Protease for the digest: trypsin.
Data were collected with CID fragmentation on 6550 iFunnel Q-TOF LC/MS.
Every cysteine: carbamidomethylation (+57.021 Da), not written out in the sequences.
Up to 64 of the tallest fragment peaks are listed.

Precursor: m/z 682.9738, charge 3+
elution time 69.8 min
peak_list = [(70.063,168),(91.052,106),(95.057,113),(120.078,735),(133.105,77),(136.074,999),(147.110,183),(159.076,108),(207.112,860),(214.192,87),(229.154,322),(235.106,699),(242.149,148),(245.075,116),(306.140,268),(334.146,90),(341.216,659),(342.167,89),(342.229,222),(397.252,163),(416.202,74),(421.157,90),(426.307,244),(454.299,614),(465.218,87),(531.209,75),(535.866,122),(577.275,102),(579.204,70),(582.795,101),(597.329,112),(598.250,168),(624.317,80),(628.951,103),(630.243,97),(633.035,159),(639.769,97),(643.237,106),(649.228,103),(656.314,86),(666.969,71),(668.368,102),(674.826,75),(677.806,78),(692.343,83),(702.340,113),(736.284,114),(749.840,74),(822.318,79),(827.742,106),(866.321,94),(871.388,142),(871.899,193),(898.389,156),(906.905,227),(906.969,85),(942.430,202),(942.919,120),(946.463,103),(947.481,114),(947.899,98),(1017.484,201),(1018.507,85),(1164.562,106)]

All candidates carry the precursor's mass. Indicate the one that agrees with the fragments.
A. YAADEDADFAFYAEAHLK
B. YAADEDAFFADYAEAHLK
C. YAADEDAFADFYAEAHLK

Option B. The matched b and y ions number 11 for A, 15 for B and 13 for C.

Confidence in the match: 99%
Fragment matches:
y1 147.110
y3 397.252
y5 597.329
y6 668.368
y8 946.463
y9 1017.484
y10 1164.562
y10++ 582.795
y11++ 656.314
y15++ 871.388
y16++ 906.905
y17++ 942.430
b2 235.106
b3 306.140
b7 736.284
y8-NH3++ 465.218
y16-NH3++ 898.389
a2 207.112
DE internal 245.075
Imm-F 120.078
Imm-Y 136.074